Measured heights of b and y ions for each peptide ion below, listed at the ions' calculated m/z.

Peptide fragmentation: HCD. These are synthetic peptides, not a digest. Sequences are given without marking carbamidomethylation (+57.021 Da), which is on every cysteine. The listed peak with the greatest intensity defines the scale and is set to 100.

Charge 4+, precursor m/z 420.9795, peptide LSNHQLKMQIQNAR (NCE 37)
175.119 63 y1
201.123 6 b2
246.156 28 y2
360.199 99 y3
452.225 7 b4
456.251 11 y11+++
476.755 4 b8++
488.258 100 y4
494.771 10 y8++
523.276 8 y13+++
540.785 6 b9++
551.313 2 y9++
580.284 55 b5
597.327 8 b10++
601.342 61 y5
693.368 22 b6
729.400 41 y6
860.441 40 y7
952.503 2 b8
988.536 14 y8
1101.620 7 y9

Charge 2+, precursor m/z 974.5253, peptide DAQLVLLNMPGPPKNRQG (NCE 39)
187.071 26 b2
204.098 13 y2
315.130 100 b3
360.199 5 y3
428.214 61 b4
474.242 7 y4
475.762 6 y9++
527.282 24 b5
602.337 2 y5
640.366 8 b6
699.390 7 y6
753.451 1 b7
796.442 16 y7
853.464 9 y8
950.517 82 y9
1081.557 18 y10
1195.600 26 y11
1308.684 18 y12
1421.768 13 y13
1520.837 1 y14

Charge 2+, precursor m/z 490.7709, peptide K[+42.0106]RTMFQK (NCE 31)
147.113 43 y1
275.171 6 y2
280.155 6 b4++
327.214 5 b2
353.689 4 b5++
417.718 1 b6++
422.240 4 y3
428.262 6 b3
559.302 63 b4
654.328 4 y5
706.370 100 b5
834.429 63 b6

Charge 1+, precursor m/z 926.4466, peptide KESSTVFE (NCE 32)
258.145 24 b2
295.129 22 y2
345.177 22 b3
432.209 14 b4
533.257 29 b5
632.325 100 b6
779.393 46 b7

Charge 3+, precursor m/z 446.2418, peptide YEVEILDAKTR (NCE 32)
175.119 31 y1
202.634 2 y3++
238.153 13 y4++
276.167 19 y2
293.113 35 b2
295.666 8 y5++
352.208 19 y6++
392.182 4 b3
404.262 14 y3
408.751 20 y7++
473.272 15 y8++
475.299 55 y4
521.224 5 b4
522.806 13 y9++
587.327 2 y10++
590.326 93 y5
703.410 100 y6
816.494 55 y7
945.536 30 y8

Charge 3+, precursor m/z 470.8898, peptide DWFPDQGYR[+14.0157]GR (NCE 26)
302.114 24 b2
375.704 21 y6++
433.217 5 y7++
481.744 100 y8++
555.278 94 y9++

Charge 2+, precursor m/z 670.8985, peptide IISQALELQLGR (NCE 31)
175.119 4 y1
227.175 34 b2
232.140 8 y2
314.207 7 b3
345.224 9 y3
442.266 5 b4
473.283 10 y4
513.303 7 b5
514.298 2 y9++
557.814 3 y10++
586.367 24 y5
614.356 5 y11++
715.410 40 y6
755.430 2 b7
828.494 55 y7
899.531 87 y8
1027.589 20 y9
1114.621 100 y10
1227.706 5 y11